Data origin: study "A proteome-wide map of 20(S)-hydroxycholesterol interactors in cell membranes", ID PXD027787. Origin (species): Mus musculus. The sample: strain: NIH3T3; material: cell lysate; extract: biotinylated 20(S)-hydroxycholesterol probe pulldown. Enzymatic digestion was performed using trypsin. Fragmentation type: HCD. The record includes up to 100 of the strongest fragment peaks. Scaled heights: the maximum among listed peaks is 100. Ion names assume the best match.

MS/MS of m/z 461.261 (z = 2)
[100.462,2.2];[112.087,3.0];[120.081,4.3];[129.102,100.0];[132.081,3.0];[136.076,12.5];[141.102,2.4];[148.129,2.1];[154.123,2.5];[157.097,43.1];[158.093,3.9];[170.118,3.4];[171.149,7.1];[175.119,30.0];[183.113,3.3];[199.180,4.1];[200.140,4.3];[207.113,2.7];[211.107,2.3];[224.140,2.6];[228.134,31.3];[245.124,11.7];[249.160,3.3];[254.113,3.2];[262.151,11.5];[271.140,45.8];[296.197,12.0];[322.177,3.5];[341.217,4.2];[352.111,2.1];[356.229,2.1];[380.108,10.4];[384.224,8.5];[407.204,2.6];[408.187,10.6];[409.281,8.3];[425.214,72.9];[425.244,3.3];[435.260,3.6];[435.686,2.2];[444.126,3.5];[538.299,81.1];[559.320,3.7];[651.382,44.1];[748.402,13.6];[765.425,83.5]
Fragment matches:
175.119  y1 +R
262.151  y2 +S
425.214  y3 +Y
538.299  y4 +I
651.382  y5 +L
765.425  y6 +N
157.097  b1 +[Carbamyl]-I
271.140  b2 +N
384.224  b3 +L
158.093  y1-NH3
245.124  y2-NH3
407.204  y3-H2O
408.187  y3-NH3
748.402  y6-NH3
254.113  b2-NH3
129.102  a1
356.229  a3
200.140  int NL-CO
228.134  int NL
341.217  int NLI
112.087  imm(R-NH3)
136.076  imm(Y)
First choice: [Carbamyl]-INLIYSR
Probability correct: 0.85
Next best: other 0.15
Mods: carbamylation on the N-terminus | Share of listed intensity explained: 86% | Cleavages seen: 6 of 6 | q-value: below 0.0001 | Source protein: Delta(3,5)-Delta(2,4)-dienoyl-CoA isomerase, mitochondrial (Ech1, O35459) | Residues: 276-282 | Precursor neutral mass: 920.507 Da | Order not fixed by the main ion series: none